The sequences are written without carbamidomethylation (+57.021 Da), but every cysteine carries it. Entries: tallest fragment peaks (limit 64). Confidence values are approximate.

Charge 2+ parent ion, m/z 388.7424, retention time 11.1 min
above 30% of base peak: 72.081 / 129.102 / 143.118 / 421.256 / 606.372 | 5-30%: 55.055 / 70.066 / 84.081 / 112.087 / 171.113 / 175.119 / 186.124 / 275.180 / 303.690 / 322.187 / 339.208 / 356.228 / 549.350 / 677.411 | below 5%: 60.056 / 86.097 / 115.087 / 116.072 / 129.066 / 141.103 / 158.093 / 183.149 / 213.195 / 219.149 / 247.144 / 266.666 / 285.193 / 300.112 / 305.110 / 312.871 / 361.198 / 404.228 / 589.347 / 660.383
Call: VAGKVFR (99%)
Mods: none | Bond coverage: 6 of 6 | Stretches of unproven order: none
Identified fragments: 72.081 is V immonium, 143.118 is a2, 421.256 is y3, 606.372 is y5, 339.208 is y6^2, 175.119 is y1, 186.124 is internal GK, 171.113 is b2, 84.081 is K-NH3 immonium, 677.411 is y6, 322.187 is y2, 303.690 is y5^2, 549.350 is y4, 112.087 is R-NH3 immonium, 275.180 is y4^2, 356.228 is b4, 266.666 is y4-NH3^2, 158.093 is y1-NH3, 660.383 is y6-NH3, 129.066 is internal AG, 404.228 is y3-NH3, 589.347 is y5-NH3, 247.144 is internal VF, 219.149 is b5-H2O^2, 285.193 is internal GKV

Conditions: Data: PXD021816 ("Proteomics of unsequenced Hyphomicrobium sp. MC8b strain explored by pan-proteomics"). The specimen is from Hyphomicrobium sp. MC8b. The sample: strain: MC8b; material: cells; medium: mineral minimal medium; time: exponential phase; genome: PRJEB40967. Proteins were cut into peptides with trypsin. Tandem mass spectra were obtained on Q Exactive HF.